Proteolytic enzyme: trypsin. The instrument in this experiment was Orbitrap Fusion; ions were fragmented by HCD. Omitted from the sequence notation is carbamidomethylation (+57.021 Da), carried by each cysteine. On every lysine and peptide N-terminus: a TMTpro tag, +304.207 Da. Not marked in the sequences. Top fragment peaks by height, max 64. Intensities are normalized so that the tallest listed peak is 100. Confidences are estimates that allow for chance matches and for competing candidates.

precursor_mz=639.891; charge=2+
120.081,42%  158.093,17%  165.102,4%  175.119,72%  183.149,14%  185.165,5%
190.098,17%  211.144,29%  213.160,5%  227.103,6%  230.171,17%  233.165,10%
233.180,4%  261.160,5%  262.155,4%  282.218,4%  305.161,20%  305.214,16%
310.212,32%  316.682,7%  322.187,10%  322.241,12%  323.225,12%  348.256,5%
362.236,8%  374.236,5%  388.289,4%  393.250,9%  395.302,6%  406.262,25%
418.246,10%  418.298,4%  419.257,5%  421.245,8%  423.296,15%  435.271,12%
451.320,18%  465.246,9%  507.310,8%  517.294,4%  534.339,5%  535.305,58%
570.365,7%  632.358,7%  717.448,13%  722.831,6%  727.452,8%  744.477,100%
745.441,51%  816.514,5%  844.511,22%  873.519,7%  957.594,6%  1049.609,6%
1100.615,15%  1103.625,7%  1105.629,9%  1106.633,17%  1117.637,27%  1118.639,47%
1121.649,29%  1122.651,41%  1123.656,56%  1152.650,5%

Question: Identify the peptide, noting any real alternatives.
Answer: {"TEPLVLFR": "99%"}

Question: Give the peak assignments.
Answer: 744.477 (y6); 175.119 (y1); 535.305 (b2); 745.441 (b4); 120.081 (imm F); 310.212 (PLV internal); 211.144 (PL internal); 406.262 (b1); 844.511 (b5); 305.161 (y2-NH3); 158.093 (y1-NH3); 305.214 (whole tag); 423.296 (PLVL internal); 183.149 (PL-CO internal); 717.448 (a4); 435.271 (y3); 322.187 (y2); 233.165 (LF-CO internal); 418.246 (y3-NH3); 507.310 (a2); 727.452 (y6-NH3); 570.365 (PLVLF internal); 632.358 (b3); 873.519 (y7); 227.103 (EP internal); 957.594 (b6); 534.339 (y4); 213.160 (LV internal); 816.514 (a5); 261.160 (LF internal); 185.165 (LV-CO internal); 517.294 (b2-H2O)

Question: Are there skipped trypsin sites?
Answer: Zero missed sites.

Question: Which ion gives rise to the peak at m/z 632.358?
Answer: m/z 632.358 represents b3, namely the first 3 residues (TEP), charge 1+.

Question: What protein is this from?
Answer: Nucleolar protein 11 (Nol11, A0A0G2K1A9), residues 118 to 125; it is shared, with other genes numbering 1.